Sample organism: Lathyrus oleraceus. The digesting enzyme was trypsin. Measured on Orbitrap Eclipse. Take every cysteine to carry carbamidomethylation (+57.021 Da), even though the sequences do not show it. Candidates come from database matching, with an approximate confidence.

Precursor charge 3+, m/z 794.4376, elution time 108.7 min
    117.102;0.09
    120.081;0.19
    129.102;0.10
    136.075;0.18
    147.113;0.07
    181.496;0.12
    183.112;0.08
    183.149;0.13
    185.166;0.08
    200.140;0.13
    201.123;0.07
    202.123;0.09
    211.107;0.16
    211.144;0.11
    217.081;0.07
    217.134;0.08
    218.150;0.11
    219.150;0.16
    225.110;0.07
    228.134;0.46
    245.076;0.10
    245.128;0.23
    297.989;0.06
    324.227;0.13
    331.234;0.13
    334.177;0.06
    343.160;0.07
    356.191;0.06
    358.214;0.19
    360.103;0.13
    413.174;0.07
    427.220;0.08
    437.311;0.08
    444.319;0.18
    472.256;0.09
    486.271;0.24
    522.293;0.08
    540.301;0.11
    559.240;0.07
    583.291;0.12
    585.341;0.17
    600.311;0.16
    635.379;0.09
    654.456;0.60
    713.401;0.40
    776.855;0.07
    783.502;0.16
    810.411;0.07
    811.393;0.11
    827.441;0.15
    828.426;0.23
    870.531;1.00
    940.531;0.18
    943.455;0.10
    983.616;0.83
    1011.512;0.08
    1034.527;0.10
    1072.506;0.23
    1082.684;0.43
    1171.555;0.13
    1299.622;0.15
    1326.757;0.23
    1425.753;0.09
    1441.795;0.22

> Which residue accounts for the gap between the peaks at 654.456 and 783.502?
Taking the difference yields 129.046, in agreement with glutamate (E), residue mass 129.043.

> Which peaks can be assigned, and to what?
147.113 [y1] | 218.150 [y2] | 331.234 [y3] | 444.319 [y4] | 654.456 [y6] | 783.502 [y7] | 870.531 [y8] | 983.616 [y9] | 1082.684 [y10] | 1326.757 [y12] | 1441.795 [y13] | 228.134 [b2] | 472.256 [b4] | 585.341 [b5] | 713.401 [b6] | 827.441 [b7] | 940.531 [b8] | 1299.622 [b11] | 129.102 [y1-H2O] | 201.123 [y2-NH3] | 211.107 [b2-NH3] | 810.411 [b7-NH3] | 200.140 [a2] | 183.149 [PI-CO internal] | 211.144 [PI internal] | 217.081 [SE internal] | 217.134 [PF-CO internal] | 245.076 [N[Deamidated]E internal] | 245.128 [PF internal] | 324.227 [PIL internal] | 343.160 [NID internal] | 356.191 [LQN internal] | 358.214 [PFL internal] | 360.103 [DN[Deamidated]E internal] | 427.220 [LSEP internal] | 437.311 [PILL internal] | 486.271 [QPFL internal] | 600.311 [PFLQN internal] | 120.081 [Imm-F]

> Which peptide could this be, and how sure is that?
VQPFLQNIDN[Deamidated]EVLSEPILLAK [95%]

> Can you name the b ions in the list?
b2, b4, b5, b6, b7, b8 and b11.